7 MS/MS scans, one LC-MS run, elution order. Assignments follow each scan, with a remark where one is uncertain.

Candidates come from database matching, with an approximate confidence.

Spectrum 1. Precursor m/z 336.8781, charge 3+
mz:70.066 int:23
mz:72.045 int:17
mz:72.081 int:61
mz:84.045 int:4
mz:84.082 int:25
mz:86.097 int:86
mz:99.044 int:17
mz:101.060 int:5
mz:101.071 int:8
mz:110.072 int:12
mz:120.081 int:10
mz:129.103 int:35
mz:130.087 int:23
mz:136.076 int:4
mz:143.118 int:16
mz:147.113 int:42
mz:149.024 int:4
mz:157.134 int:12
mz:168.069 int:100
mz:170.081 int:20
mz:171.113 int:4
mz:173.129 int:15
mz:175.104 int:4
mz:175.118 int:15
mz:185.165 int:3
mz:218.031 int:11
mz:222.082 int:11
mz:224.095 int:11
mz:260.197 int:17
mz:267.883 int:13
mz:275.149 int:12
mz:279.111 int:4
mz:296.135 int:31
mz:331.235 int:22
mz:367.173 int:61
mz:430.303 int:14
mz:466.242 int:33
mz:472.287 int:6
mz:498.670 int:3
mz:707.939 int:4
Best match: (cam)-THAVLVALK
Probability: 55%
Runners-up: TH(cam)AVLVALK 15%; something unlisted 30%
Marked peaks for the leading candidate: 86.097 is immonium L/I; 367.173 is b3; 72.081 is immonium V; 147.113 is y1; 129.103 is y1-18; 466.242 is b4; 296.135 is b2; 84.082 is immonium K-17; 130.087 is y1-17; 331.235 is y3; 260.197 is y2; 143.118 is internal AV-28; 430.303 is y4; 110.072 is immonium H; 171.113 is internal AV

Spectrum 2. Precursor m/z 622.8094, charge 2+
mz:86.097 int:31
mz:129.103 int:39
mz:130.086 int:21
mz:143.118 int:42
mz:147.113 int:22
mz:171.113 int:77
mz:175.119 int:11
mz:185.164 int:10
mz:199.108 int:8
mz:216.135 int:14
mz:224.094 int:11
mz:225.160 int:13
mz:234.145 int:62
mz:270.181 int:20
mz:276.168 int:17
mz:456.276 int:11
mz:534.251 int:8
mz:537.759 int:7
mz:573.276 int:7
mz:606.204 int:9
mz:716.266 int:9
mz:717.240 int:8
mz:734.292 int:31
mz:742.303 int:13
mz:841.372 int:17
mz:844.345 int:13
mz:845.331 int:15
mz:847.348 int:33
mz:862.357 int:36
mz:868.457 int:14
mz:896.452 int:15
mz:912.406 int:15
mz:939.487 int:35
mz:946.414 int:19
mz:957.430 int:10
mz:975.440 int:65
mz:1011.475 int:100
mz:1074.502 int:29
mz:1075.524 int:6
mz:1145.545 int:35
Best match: VAVIQFSEDSK, carrying a sodium ion in place of a proton (+21.982 Da) at an undetermined site
Probability: 90%
Marked peaks: 1011.475 is b9; 171.113 is b2; 975.440 is y8; 234.145 is y2; 143.118 is a2; 129.103 is y1-18; 862.357 is y7; 1145.545 is y10; 734.292 is y6; 86.097 is immonium L/I; 1074.502 is y9; 147.113 is y1; 130.086 is y1-17; 270.181 is b3; 845.331 is y7-17; 896.452 is b8; 868.457 is a8; 216.135 is y2-18; 844.345 is y7-18; 957.430 is y8-18; 573.276 is y10^2; 537.759 is y9^2

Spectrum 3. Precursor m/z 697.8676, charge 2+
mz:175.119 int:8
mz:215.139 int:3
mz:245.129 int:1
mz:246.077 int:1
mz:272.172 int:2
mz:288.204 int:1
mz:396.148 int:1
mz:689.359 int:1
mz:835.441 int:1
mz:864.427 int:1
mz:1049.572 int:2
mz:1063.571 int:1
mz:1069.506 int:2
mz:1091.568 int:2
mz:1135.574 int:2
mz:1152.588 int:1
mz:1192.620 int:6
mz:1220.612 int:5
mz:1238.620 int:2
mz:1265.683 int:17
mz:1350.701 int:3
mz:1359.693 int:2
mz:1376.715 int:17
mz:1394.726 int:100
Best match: not identified

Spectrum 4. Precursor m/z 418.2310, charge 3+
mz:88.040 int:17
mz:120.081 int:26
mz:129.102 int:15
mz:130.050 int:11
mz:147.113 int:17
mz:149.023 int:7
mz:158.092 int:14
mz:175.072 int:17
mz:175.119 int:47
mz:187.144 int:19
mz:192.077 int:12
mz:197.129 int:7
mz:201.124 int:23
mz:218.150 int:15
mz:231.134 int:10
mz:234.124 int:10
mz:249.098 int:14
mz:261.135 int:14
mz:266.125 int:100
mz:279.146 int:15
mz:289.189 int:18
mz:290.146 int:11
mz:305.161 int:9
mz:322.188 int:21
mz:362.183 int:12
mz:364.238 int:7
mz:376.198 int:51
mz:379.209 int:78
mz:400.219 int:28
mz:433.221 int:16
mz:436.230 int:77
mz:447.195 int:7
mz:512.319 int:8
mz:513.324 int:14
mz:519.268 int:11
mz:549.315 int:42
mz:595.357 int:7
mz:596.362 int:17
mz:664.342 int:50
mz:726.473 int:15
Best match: (cam)-AHLPLDINFR
Probability: 55%
Runners-up: AH(cam)LPLDINFR 20%; something unlisted 25%
Marked peaks for the leading candidate: 266.125 is b2; 379.209 is b3; 436.230 is y3; 664.342 is y5; 175.119 is y1; 549.315 is y4; 120.081 is immonium F; 322.188 is y2; 88.040 is immonium D; 158.092 is y1-17; 305.161 is y2-17

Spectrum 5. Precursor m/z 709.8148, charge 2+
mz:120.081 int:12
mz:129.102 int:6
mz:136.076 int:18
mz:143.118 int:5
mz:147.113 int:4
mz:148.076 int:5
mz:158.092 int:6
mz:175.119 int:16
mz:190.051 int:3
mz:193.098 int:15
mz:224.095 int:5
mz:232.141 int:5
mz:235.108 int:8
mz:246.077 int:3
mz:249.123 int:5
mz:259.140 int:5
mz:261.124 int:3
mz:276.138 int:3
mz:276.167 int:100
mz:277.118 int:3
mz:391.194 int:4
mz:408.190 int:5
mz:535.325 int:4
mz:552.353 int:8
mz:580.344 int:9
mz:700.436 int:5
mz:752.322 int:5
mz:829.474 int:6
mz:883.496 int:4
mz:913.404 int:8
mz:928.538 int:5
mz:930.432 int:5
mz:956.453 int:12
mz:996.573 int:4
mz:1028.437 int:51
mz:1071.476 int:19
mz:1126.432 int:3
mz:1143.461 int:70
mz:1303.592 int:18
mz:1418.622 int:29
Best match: DFELLC(cam)LDDTR with a sodium ion in place of a proton (+21.982 Da) (unlocalised)
Probability: 80%
Runners-up: something unlisted 20%
Marked peaks: 276.167 is y2; 1143.461 is b9; 1028.437 is b8; 1418.622 is prec; 1303.592 is y10; 175.119 is y1; 120.081 is immonium F; 235.108 is a2; 913.404 is b7; 158.092 is y1-17; 259.140 is y2-17; 391.194 is y3

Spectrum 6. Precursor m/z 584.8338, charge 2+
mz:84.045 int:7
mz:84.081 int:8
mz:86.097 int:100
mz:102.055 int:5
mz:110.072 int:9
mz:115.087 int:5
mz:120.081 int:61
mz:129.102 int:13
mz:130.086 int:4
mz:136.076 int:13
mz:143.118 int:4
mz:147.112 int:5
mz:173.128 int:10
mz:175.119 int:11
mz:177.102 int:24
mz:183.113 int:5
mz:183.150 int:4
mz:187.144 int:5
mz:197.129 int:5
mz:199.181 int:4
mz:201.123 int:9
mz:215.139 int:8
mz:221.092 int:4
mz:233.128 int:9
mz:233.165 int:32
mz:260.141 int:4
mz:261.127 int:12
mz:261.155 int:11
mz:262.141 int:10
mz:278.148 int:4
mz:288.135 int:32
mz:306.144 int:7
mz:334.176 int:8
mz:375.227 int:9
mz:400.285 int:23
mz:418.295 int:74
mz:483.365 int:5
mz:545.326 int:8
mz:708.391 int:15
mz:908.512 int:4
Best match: IFTVYGLLDK
Probability: 85%
Runners-up: something unlisted 15%
Marked peaks: 86.097 is immonium L/I; 120.081 is immonium F; 233.165 is a2; 708.391 is y6; 136.076 is immonium Y; 129.102 is y1-18; 261.155 is b2; 173.128 is internal TV-28; 262.141 is y2; 375.227 is y3; 201.123 is internal TV; 545.326 is y5; 84.081 is immonium K-17; 334.176 is internal YGL; 183.113 is internal TV-18; 147.112 is y1; 221.092 is internal YG; 908.512 is y8; 130.086 is y1-17

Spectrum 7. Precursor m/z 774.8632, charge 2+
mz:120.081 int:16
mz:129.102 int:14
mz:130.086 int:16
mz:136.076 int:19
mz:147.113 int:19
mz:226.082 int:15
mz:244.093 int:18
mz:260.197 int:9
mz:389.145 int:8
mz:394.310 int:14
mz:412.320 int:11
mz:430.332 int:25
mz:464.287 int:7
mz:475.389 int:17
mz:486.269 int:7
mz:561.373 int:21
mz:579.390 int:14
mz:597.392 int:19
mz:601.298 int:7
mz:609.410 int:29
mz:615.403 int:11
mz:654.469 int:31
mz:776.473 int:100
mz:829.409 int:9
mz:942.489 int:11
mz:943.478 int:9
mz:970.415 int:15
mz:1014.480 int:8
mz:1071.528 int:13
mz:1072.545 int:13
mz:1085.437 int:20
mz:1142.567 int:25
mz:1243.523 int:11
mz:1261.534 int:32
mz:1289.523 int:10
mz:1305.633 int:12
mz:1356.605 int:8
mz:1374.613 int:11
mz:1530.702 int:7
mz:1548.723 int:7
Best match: ENYAELLDDGFLK and a sodium ion in place of a proton (+21.982 Da), position not fixed by the fragments
Probability: 90%
Marked peaks: 1261.534 is a11; 1142.567 is y10; 1085.437 is b9; 136.076 is immonium Y; 147.113 is y1; 244.093 is b2; 120.081 is immonium F; 130.086 is y1-17; 226.082 is b2-18; 129.102 is y1-18; 1071.528 is y9; 1305.633 is y11; 942.489 is y8; 1289.523 is b11; 829.409 is y7; 260.197 is y2; 389.145 is b3-18; 464.287 is y4; 1548.723 is prec; 601.298 is y5

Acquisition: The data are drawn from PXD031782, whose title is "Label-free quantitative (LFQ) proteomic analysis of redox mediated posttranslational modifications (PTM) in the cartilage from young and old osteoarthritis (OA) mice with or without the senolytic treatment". Species: Mus musculus. The protease here was trypsin. The instrument in this experiment was Q Exactive HF.